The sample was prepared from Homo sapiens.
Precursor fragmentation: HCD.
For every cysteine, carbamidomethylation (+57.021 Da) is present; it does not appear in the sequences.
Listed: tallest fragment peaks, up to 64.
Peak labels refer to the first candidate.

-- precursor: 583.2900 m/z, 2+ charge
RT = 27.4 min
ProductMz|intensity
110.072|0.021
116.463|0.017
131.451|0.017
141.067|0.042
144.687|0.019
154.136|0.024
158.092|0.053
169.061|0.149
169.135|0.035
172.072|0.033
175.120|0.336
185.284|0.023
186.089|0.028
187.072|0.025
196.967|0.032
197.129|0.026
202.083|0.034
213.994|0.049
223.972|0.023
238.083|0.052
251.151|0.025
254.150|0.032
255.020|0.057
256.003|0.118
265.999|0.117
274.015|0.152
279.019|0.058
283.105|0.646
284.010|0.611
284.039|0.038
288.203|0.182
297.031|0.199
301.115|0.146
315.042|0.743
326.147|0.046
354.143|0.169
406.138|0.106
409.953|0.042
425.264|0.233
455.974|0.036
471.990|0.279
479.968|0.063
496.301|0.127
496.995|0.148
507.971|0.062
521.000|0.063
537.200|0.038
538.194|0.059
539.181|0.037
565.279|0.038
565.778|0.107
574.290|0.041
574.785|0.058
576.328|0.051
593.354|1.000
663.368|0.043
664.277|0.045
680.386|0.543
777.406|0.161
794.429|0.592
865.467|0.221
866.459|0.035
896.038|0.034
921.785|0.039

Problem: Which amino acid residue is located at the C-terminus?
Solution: R = arginine.

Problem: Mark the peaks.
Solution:
  175.120 y1
  288.203 y2
  425.264 y3
  496.301 y4
  593.354 y5
  680.386 y6
  794.429 y7
  865.467 y8
  187.072 b2
  301.115 b3
  158.092 y1-NH3
  576.328 y5-NH3
  777.406 y7-NH3
  169.061 b2-H2O
  283.105 b3-H2O
  354.143 b4-H2O
  574.290 precursor-H2O(2+)
  172.072 GN internal
  186.089 NA internal
  202.083 NS internal
  251.151 HL internal
  110.072 Imm-H

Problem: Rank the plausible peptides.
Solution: EGNANSPAHLR
Confidence: almost certain
Runners-up: none found

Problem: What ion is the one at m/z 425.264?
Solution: The m/z 425.264 peak is y3, meaning the last 3 residues (HLR), charge 1+.

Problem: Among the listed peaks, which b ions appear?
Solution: b2 and b3.

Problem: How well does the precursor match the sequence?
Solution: Error +1.6 ppm vs. calculated m/z 583.2891.

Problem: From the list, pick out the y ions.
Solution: y1, y2, y3, y4, y5, y6, y7 and y8.